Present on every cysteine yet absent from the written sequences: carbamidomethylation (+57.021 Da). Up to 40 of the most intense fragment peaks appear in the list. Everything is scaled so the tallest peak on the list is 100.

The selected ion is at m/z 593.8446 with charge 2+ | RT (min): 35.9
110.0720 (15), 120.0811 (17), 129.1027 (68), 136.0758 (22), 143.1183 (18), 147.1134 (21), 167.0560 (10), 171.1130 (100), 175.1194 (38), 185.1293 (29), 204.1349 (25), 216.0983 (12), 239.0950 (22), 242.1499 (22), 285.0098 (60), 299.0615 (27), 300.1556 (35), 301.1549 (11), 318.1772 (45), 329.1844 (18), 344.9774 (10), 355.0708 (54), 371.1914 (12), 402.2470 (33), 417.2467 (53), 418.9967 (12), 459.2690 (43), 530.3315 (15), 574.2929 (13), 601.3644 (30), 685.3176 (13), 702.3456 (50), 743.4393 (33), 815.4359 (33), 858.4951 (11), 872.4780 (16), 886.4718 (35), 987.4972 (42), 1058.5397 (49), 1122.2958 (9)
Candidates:
1. IGASSGIAIVNGK, 0.99
Modifications: none | Elemental formula: C51H91N15O17 | Theoretical neutral mass: 1185.6717 Da | Precursor mass error: +2.5 ppm | Intensity explained: 37% | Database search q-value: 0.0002 | Observed mass: 1185.675 Da
Explained peaks: y1-H2O (129.1027) | a2 (143.1183) | y1 (147.1134) | b2 (171.1130) | y2 (204.1349) | internal GAS (216.0983) | b3 (242.1499) | y3-NH3 (301.1549) | y3 (318.1772) | b4 (329.1844) | y4 (417.2467) | y5 (530.3315) | y6 (601.3644)

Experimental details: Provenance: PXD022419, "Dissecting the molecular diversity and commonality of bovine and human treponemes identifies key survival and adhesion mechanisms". Sample details: organism: Treponema pedis; material: cell pellet. Digest: trypsin. The mass spectrometer was Q Exactive.